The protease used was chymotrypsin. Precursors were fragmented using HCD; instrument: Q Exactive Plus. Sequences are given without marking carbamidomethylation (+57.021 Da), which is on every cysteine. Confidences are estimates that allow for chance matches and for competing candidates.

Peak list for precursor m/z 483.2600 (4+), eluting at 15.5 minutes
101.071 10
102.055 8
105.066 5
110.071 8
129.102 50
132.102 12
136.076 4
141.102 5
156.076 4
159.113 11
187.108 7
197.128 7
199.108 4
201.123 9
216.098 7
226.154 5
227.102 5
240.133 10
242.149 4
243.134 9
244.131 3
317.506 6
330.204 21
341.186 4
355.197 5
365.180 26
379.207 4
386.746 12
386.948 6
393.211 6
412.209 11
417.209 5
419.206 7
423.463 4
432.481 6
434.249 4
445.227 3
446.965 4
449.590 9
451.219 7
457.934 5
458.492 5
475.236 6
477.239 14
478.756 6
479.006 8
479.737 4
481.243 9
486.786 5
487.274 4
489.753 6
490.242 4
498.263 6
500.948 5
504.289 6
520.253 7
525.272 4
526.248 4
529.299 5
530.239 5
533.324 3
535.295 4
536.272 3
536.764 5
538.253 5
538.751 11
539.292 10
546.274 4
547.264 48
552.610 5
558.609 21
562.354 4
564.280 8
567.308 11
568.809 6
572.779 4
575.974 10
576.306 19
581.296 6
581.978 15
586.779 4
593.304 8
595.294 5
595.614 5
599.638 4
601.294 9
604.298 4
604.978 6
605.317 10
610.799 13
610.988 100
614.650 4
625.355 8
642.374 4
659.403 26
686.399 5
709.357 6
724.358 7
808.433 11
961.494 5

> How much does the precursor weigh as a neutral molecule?
Applying (m/z − 1.00728) × 4 yields 1929.011 Da.

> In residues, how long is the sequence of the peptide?
Peptide length = 16 residues.

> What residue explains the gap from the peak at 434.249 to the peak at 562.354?
The peaks are 128.105 apart, matching lysine (K) with residue mass 128.095.

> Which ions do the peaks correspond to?
434.249 y3 +KRM; 562.354 y4 +K; 659.403 y5 +P; 330.204 y5²⁺; 386.746 y6²⁺ +L; 486.786 y8²⁺ +AE; 686.399 y11²⁺ +KRD; 457.934 y11³⁺; 500.948 y12³⁺ +E; 808.433 y13²⁺ +D; 539.292 y13³⁺; 581.978 y14³⁺ +Q; 610.988 y15³⁺ +S; 458.492 y15⁴⁺; 187.108 b2 +VS; 479.737 b8²⁺; 642.374 y5-NH3; 535.295 y9-H2O²⁺; 159.113 a2; 478.756 precursor-H2O⁴⁺; 479.006 precursor-NH3⁴⁺; 101.071 immonium Q; 102.055 immonium E

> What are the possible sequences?
VSQDEKRDAELPKKRM (firm)